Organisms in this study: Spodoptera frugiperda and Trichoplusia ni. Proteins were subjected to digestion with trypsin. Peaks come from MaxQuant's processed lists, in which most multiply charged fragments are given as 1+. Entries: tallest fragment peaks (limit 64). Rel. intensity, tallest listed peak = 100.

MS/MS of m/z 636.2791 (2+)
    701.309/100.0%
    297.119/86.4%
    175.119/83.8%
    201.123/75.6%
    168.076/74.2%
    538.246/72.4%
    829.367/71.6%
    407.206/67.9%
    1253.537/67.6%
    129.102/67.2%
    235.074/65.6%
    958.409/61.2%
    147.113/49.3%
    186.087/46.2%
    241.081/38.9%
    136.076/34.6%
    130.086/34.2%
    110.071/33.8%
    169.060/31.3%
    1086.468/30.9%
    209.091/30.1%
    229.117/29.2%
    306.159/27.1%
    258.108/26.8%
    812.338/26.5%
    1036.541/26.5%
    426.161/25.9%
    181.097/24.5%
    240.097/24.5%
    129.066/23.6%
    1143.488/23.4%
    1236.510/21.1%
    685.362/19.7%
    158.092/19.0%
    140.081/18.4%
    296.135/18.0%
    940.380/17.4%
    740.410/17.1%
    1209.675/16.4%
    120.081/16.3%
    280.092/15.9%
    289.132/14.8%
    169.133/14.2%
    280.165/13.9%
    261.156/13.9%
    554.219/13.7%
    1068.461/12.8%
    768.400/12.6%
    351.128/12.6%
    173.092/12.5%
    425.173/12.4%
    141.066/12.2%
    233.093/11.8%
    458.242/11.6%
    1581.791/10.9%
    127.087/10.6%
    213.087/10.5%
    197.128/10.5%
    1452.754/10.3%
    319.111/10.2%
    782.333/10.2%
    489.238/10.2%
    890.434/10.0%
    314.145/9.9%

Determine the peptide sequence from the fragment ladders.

Precursor m/z 636.2791, charge 2+, neutral mass 1270.544 Da.

In the y series, reading runs from the C-terminus and begins at water plus a proton (19.018):
y1 175.119: +156.101 = R
y2 306.159: +131.040 = M
y3 407.206: +101.047 = T
y4 538.246: +131.040 = M
y5 701.309: +163.063 = Y
y6 829.367: +128.058 = Q
y7 958.409: +129.042 = E
y8 1086.468: +128.059 = Q
y9 1143.488: +57.020 = G
What remains between the final y ion and the whole peptide (MH+)? 128.06 = Q

The b-ion series, read from the N-terminus, with a start of 1.007 (one proton):
b2 186.087: +185.080 = a mass that would fit A + N, or G + Q
b3 314.145: +128.058 = Q

With a calculated mass of 1270.543 Da, QGQEQYMTMR is the matched peptide.

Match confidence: almost certain
Ion assignments:
m/z 136.076: imm(Y)
m/z 158.092: a2
m/z 168.076: b2-H2O
m/z 169.060: b2-NH3
m/z 175.119: y1
m/z 186.087: b2
m/z 233.093: int. MT
m/z 240.097: int. QE-H2O
m/z 258.108: int. QE
m/z 289.132: y2-NH3
m/z 296.135: b3-H2O
m/z 297.119: b3-NH3
m/z 306.159: y2
m/z 314.145: b3
m/z 407.206: y3
m/z 425.173: b4-H2O
m/z 426.161: b4-NH3
m/z 538.246: y4
m/z 554.219: b5-NH3
m/z 701.309: y5
m/z 812.338: y6-NH3
m/z 829.367: y6
m/z 958.409: y7
m/z 1068.461: y8-H2O
m/z 1086.468: y8
m/z 1143.488: y9